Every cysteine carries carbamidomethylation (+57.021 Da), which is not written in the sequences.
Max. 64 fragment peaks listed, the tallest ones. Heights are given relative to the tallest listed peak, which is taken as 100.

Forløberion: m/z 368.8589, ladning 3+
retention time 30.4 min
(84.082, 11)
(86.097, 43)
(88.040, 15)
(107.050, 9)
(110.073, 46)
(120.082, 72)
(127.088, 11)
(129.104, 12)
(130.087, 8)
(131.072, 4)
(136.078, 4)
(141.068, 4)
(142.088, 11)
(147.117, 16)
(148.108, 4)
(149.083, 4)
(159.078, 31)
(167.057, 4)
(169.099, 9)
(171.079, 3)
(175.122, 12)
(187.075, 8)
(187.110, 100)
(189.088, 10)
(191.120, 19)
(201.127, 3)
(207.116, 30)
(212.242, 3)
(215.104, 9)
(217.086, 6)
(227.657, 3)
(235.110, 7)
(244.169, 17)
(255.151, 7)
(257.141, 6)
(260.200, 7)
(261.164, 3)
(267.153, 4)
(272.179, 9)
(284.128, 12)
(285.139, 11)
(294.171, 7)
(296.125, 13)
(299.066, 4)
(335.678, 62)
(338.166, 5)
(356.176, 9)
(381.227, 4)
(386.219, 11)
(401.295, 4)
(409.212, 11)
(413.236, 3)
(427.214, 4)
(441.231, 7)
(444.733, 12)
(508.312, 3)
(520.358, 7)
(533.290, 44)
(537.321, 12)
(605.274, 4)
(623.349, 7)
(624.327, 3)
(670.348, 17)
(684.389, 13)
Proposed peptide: DASFFGVHPK, moderate
Measured neutral mass: 1103.555 Da
Annotation: 84.08 -> immonium K-17, 88.04 -> a1, 110.07 -> immonium H, 120.08 -> immonium F, 129.10 -> y1-18, 130.09 -> y1-17, 147.12 -> y1, 159.08 -> a2, 187.08 -> b2, 191.12 -> y3^2, 244.17 -> y2, 381.23 -> y3, 441.23 -> FGVH internal, 537.32 -> y5, 684.39 -> y6

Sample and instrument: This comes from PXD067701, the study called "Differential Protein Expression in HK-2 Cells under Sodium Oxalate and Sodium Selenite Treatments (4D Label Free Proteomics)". Organism of origin: Homo sapiens. Sample conditions: strain: HK-2; material: cells. Enzyme: trypsin. Precursors were fragmented using HCD; instrument: Q Exactive.